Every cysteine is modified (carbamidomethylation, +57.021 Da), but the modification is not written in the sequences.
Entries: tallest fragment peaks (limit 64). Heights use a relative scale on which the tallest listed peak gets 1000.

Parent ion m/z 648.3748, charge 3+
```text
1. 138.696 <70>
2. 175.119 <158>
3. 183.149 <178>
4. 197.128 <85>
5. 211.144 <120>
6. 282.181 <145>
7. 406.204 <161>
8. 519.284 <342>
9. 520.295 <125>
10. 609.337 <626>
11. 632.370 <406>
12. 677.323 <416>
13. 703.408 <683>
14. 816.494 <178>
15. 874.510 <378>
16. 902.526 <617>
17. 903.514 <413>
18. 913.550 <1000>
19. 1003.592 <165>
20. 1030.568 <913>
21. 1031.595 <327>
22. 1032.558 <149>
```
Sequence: (pyro)-QLDIRPPVQPLALLSGSR - 99%
Mods: cyclisation to pyroglutamate on the N-terminus
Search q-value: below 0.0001
Residues whose order the peaks leave open: Q1-R5, P6-Q9, S15-S17
Ion assignments: 913.550 y9, 1030.568 b9, 703.408 y7, 609.337 b5, 632.370 y6, 519.284 y5, 183.149 int. PL-CO, 816.494 y8, 406.204 y4, 175.119 y1, 282.181 int. PLA, 211.144 int. PL, 197.128 a2

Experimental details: Enzyme used for proteolysis: trypsin. Acquisition details: instrument Q Exactive HF, fragmentation HCD.